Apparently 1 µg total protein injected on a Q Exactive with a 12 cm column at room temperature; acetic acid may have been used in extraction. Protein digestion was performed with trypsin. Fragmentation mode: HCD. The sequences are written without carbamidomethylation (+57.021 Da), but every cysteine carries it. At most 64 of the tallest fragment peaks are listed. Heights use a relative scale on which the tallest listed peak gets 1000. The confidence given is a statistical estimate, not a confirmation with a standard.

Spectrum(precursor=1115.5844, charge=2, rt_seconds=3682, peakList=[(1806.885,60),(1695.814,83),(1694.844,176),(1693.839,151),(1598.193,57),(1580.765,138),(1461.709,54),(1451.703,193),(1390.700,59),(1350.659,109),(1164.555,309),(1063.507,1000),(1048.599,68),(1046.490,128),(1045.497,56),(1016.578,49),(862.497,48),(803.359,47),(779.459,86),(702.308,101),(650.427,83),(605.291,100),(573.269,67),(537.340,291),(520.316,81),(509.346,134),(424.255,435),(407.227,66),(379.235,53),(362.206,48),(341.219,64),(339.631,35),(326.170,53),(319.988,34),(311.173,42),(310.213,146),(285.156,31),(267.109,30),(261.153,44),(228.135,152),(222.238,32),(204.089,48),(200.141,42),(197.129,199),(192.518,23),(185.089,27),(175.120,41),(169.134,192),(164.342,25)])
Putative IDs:
1. PVLNILETSVTPPTYNETNK - 99%
Modifications: none; Theoretical neutral mass: 2229.1529 Da; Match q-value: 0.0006; Order not fixed by the main ion series: P1-V2, S9-V10, P12-Y15, N16-E17, N19-K20
Interpreted peaks:
| m/z | ion |
|---|---|
| 169.134 | a2 |
| 197.129 | b2 |
| 200.141 | internal LN-CO |
| 228.135 | internal LN |
| 261.153 | y2 |
| 310.213 | b3 |
| 341.219 | internal LNI |
| 362.206 | y3 |
| 407.227 | b4-NH3 |
| 424.255 | b4 |
| 509.346 | a5 |
| 520.316 | b5-NH3 |
| 537.340 | b5 |
| 573.269 | internal PPTYN |
| 605.291 | y5 |
| 650.427 | b6 |
| 702.308 | internal PPTYNE |
| 779.459 | b7 |
| 862.497 | b8-H2O |
| 1045.497 | y9-H2O |
| 1046.490 | y9-NH3 |
| 1048.599 | b10-H2O |
| 1063.507 | y9 |
| 1164.555 | y10 |
| 1350.659 | y12 |
| 1451.703 | y13 |
| 1580.765 | y14 |
| 1693.839 | y15 |
| 1694.844 | y15 isotope |